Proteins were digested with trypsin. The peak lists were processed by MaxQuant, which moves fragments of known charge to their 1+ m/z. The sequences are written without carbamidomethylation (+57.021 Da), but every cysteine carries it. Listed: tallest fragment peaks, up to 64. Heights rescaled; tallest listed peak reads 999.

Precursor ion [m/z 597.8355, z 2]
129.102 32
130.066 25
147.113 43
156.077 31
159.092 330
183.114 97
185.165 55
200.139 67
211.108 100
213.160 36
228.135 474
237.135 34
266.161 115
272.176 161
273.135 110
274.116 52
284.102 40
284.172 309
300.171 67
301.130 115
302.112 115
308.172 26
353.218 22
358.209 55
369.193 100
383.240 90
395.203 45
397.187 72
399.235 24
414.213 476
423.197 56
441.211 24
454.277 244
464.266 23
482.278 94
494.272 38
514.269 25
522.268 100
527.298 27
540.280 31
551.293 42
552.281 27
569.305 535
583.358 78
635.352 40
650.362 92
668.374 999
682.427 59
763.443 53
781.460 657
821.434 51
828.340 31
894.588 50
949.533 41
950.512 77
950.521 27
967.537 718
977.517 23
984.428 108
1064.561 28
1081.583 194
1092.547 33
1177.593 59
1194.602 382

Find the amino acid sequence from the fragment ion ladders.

Precursor: m/z 597.8355; charge: 2+; neutral mass: 1193.656 Da.

y series, reading in from the C-terminus, initial value water plus a proton (19.018):
y1 147.113: +128.095 = K
y2 284.172: +137.059 = H
y3 383.240: +99.068 = V
y4 454.277: +71.037 = A
y5 569.305: +115.028 = a gap consistent with D
y6 668.374: +99.069 = V
y7 781.460: +113.086 = L/I
y8 967.537: +186.077 = W
y9 1081.583: +114.046 = N
End of the y ladder to MH+: 113.08 = L/I

Here is the b series, read from the N-terminus and starting from a proton (1.007):
b2 228.135: +227.128 = a gap that may be A + R, or L/I + N, or Q + V (this step gives no order)
b3 414.213: +186.078 = W
b4 527.298: +113.085 = L/I

Reading, N- to C-terminus: LNWLV<gap 115.028>AVHK (unresolved stretches are given as masses). Read L as L or I.

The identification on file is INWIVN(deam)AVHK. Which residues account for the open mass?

115.028 = N(deam) (calculated 115.027)
Whole peptide: calculated 1193.656 Da, measured 1193.656.

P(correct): 0.99
Fragment matches: 129.102 y1-H2O, 147.113 y1, 159.092 imm(W), 185.165 IV-CO internal, 200.139 a2, 211.108 b2-NH3, 213.160 IV internal, 228.135 b2, 237.135 VH internal, 266.161 y2-H2O, 272.176 WI-CO internal, 273.135 NW-CO internal, 284.172 y2, 300.171 WI internal, 301.130 NW internal, 308.172 AVH internal, 383.240 y3, 397.187 b3-NH3, 414.213 b3, 423.197 N(deam)AVH internal, 454.277 y4, 514.269 WIVN(deam) internal, 527.298 b4, 552.281 y5-NH3, 569.305 y5, 668.374 y6, 781.460 y7, 950.512 y8-NH3, 967.537 y8, 1064.561 y9-NH3, 1081.583 y9